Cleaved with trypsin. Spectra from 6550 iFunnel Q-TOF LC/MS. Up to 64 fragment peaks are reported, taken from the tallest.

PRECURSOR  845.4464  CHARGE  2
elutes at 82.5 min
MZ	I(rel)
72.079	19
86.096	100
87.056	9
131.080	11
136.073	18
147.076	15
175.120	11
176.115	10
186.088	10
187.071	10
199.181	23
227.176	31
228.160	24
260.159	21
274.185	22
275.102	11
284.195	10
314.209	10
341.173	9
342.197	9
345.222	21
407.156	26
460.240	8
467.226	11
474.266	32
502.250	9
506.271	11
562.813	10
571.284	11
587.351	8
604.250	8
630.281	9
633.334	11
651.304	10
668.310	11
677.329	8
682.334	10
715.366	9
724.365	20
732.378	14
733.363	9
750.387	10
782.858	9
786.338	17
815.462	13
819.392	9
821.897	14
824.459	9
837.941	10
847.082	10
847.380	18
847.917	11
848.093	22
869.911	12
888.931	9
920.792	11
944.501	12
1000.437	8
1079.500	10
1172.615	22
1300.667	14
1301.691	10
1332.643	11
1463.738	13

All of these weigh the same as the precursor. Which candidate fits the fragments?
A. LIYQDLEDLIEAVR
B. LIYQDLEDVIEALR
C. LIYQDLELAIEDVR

A - LIYQDLEDLIEAVR.

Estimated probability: 0.90
Labelled peaks:
immonium V: 72.079
immonium L/I: 86.096
immonium Y: 136.073
y1: 175.120
a2: 199.181
b2: 227.176
y2: 274.185
y3: 345.222
internal YQD: 407.156
y4: 474.266
y5: 587.351
b5: 633.334
y12^2: 732.378
y7: 815.462
y8: 944.501
y10: 1172.615
y11: 1300.667
y12: 1463.738